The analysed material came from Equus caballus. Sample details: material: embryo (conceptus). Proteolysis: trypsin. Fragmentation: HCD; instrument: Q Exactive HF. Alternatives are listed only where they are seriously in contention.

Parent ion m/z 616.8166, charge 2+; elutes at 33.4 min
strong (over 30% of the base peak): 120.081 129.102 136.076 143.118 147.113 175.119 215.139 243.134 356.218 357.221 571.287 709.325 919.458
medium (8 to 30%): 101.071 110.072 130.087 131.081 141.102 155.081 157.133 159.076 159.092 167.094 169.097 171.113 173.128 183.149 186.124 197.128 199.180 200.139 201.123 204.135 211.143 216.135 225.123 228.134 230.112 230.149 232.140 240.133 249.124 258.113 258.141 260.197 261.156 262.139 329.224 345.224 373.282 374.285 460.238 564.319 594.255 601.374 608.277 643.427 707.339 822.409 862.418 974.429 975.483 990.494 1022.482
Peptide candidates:
  LEAPLTFND[Carbamidomethyl]R (70%)
  none of these (30%)
Neutral mass: 1231.619 Da
Peaks accounted for: 120.08 Imm-F, 175.12 y1, 215.14 a2, 225.12 b2-18, 243.13 b2, 460.24 y7(2+), 608.28 y4, 709.33 y5, 822.41 y6, 919.46 y7, 990.49 y8